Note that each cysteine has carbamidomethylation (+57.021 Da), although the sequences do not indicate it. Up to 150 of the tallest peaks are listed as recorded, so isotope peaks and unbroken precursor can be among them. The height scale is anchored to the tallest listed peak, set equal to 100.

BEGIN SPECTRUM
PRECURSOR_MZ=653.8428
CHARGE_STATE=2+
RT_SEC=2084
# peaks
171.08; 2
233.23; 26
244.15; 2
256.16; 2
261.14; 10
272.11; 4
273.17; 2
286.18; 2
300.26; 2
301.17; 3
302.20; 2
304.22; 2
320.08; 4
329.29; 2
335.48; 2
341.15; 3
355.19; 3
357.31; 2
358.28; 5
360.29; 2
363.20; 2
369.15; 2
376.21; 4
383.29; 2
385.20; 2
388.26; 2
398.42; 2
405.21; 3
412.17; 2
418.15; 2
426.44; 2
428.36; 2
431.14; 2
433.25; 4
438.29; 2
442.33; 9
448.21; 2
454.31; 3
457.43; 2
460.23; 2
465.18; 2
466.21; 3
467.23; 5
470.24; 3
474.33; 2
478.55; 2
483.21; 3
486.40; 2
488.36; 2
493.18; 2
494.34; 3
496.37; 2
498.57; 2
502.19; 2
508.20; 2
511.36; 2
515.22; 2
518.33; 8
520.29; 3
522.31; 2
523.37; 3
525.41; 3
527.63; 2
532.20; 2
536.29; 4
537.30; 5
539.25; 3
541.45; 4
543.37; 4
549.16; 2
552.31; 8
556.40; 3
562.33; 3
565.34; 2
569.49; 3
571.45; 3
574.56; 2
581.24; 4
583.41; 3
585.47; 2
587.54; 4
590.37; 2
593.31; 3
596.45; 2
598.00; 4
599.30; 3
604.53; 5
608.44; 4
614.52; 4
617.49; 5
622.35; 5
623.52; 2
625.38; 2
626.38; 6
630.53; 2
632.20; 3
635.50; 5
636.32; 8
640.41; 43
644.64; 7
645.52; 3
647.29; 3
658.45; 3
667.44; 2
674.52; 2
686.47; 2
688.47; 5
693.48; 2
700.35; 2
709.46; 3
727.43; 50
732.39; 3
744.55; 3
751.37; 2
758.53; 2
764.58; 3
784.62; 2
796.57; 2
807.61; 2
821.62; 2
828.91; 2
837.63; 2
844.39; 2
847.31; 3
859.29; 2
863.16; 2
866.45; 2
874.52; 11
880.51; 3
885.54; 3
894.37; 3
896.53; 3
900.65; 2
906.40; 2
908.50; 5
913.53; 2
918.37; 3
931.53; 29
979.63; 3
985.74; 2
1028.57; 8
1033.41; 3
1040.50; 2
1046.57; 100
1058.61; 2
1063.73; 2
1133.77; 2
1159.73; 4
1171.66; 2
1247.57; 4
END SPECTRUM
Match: FIDGFSPTPLGR
P(correct): 99%
Modifications: none | Mass error: -0.5 ppm | Share of listed intensity explained: 48% | Bond coverage: 8 of 11 | Residues the ladder does not order: P9-R12
Assigned peaks: 233.23 -> a2, 261.14 -> b2, 358.28 -> b3-H2O, 376.21 -> b3, 405.21 -> a4, 433.25 -> b4, 442.33 -> y4, 543.37 -> y5, 552.31 -> a5, 562.33 -> b5-H2O, 640.41 -> y6, 709.46 -> y7-H2O, 727.43 -> y7, 874.52 -> y8, 913.53 -> y9-H2O, 931.53 -> y9, 1028.57 -> y10-H2O, 1046.57 -> y10, 1159.73 -> y11

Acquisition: The sample: run type: fraction series; organism: Candidatus Nanohaloarchaeum antarcticus with Halorubrum lacusprofundi (enrichment co-culture); material: cells (whole cell protein extract); extract: SDS-PAGE gel slice, in-gel trypsin digest; fraction: gel slice 95-175 kDa. Protein cleavage by trypsin. The mass spectrometer used for acquisition was Orbitrap Fusion Lumos. Fragments were measured at unit resolution, so match them within 0.5 m/z.